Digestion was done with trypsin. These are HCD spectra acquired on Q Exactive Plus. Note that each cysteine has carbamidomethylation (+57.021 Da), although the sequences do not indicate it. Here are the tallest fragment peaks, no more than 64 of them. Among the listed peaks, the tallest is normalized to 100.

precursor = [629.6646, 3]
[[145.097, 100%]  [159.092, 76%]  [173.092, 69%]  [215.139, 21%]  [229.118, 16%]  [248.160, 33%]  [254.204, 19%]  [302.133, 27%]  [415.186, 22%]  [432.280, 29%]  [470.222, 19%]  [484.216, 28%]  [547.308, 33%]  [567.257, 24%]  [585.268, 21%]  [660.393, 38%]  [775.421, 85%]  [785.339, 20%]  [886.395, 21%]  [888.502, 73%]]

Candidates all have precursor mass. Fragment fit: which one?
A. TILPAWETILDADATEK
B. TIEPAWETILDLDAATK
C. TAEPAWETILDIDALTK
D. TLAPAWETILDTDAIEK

Select C (TAEPAWETILDIDALTK). Totals of matched b and y ions: 1 for A, 2 for B, 11 for C and 1 for D.

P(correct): 99%
Peak assignments: {"y2": 248.160, "y4": 432.280, "y5": 547.308, "y6": 660.393, "y7": 775.421, "y8": 888.502, "b2": 173.092, "b3": 302.133, "b5": 470.222, "b7": 785.339, "b8": 886.395, "a2": 145.097, "TI internal": 215.139, "LD internal": 229.118, "EPAW internal": 484.216, "PAWET internal": 585.268, "imm W": 159.092}